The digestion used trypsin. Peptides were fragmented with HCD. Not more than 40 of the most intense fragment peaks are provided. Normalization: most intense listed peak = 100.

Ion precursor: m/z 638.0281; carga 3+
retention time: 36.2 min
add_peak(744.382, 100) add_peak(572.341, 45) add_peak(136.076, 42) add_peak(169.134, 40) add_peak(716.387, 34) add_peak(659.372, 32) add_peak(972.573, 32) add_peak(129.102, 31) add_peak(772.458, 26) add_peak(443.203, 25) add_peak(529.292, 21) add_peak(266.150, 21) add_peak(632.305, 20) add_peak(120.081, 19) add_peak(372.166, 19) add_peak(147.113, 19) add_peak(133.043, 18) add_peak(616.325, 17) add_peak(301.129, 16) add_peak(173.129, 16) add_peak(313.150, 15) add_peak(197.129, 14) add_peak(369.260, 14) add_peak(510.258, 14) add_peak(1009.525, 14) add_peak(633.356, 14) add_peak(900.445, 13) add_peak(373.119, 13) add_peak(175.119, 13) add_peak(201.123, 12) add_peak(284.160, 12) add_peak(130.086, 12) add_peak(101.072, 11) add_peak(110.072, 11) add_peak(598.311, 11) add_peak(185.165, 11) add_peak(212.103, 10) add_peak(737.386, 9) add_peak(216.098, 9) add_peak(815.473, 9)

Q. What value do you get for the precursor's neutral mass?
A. The m/z less the proton mass (1.00728), all multiplied by 3, is 1911.062 Da.

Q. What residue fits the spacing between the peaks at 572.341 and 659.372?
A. Gap of 87.031 observed, consistent with residue mass 87.032 for serine (S).

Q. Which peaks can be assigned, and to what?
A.
147.113: y(1) +K
572.341: y(5)
659.372: y(6) +S
772.458: y(7) +L
972.573: y(9) +SI
369.260: b(3) +RVL
529.292: b(4) +C[+57.0215]
616.325: b(5) +S
744.382: b(6) +Q
129.102: y(1)-H2O
130.086: y(1)-NH3
120.081: b(2)-NH3(2+)
598.311: b(5)-H2O
1009.525: b(9)-H2O
716.387: a(6)
169.134: int(PV-CO)
173.129: int(SI-CO)
197.129: int(PV)
201.123: int(SI)
212.103: int(PN)
216.098: int(SQ)
266.150: int(PVS-H2O)
284.160: int(PVS)
313.150: int(SQP)
101.072: Q immonium
133.043: C(cam) immonium

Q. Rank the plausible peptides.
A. RVLC[+57.0215]SQPVSILSPNTLK [0.99]

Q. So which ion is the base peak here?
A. The ion b(6) gives the peak at m/z 744.382; it corresponds to the first 6 residues (RVLCSQ), charge 1+.

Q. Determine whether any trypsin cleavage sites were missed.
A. 1, C-terminal to R1.

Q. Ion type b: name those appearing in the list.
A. b3, b4, b5 and b6.